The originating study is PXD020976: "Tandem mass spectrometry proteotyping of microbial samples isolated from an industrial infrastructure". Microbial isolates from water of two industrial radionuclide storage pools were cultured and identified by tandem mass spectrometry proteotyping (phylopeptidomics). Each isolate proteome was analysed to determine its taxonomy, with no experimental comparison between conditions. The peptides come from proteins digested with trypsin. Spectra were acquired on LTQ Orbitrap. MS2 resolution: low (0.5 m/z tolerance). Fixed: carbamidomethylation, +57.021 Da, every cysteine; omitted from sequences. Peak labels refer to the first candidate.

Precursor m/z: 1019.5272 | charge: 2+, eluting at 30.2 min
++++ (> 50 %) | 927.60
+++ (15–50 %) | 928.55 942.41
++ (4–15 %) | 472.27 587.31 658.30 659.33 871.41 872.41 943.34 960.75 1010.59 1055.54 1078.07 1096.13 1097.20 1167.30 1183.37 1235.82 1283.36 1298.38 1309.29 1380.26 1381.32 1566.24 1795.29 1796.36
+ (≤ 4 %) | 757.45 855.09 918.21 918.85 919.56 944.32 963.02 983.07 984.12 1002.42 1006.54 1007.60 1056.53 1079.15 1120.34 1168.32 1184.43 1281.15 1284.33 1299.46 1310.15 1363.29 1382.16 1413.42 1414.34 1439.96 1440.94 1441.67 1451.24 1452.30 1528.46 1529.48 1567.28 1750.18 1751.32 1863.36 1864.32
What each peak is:
472.27  y4
587.31  y5
658.30  y6
757.45  y7
871.41  y8
942.41  y9
1055.54  y10
927.60  y17++
963.02  y18++
855.09  b8
1096.13  b10
1167.30  b11
1380.26  b13
1010.59  precursor-H2O++
659.33  y6 isotope
872.41  y8 isotope
943.34  y9 isotope
1056.53  y10 isotope
1097.20  b10 isotope
1168.32  b11 isotope
1381.32  b13 isotope
What it could be:
1. IAPDLDDDQIANVADALLR: 0.99
Chemical formula: C87H144N24O32 | Mass error: +1.0 ppm | Matched intensity: 56% | Protein: Dihydroorotate dehydrogenase (quinone) (pyrD, A0ABN9I426) | Position in protein: 245-263 | Order not fixed by the main ion series: P3-D8, A16-R19